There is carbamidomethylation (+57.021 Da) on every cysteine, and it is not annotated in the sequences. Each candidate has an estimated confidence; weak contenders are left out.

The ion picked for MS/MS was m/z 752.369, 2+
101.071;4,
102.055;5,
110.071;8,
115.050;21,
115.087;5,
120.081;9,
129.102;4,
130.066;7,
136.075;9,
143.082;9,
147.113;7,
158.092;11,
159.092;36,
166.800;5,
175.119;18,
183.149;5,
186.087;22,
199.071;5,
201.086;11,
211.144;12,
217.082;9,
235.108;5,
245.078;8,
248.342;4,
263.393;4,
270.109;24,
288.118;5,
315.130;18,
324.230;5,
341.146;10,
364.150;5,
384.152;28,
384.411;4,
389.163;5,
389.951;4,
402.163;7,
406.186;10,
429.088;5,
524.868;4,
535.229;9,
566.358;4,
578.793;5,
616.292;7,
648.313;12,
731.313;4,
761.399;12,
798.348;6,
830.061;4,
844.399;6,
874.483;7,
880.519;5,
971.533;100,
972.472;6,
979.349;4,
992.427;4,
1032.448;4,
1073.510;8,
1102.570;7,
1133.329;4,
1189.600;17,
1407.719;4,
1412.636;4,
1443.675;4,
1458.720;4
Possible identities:
1. (+43.01)-AAESMPLLLECAR	0.99
Mods: carbamylation on the N-terminus | Molecular formula: C62H106N18O21S2 | Protein's organism: Homo sapiens | Order taken from the database: C11-A12
Peaks accounted for: 175.12 is y1, 406.19 is y3, 535.23 is y4, 648.31 is y5, 761.40 is y6, 874.48 is y7, 971.53 is y8, 1102.57 is y9, 1189.60 is y10, 115.05 is b1, 186.09 is b2, 315.13 is b3, 402.16 is b4, 389.16 is y3-NH3, 384.15 is b4-H2O, 158.09 is a2, 183.15 is internal-PL-CO, 199.07 is internal-ES-H2O, 201.09 is internal-AE, 211.14 is internal-PL, 217.08 is internal-ES, 270.11 is internal-AES-H2O, 288.12 is internal-AES, 324.23 is internal-PLL, 566.36 is internal-PLLLE, 102.06 is immonium E

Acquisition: Sample organism: Homo sapiens. Experimental condition: clinical group: histologically normal; time: adult; material: CD4+ T cells; extract: basic reversed-phase peptide fractionation; method: basic reversed-phase fractionation, LTQ Orbitrap Velos; fraction: 11. Fragmentation by HCD.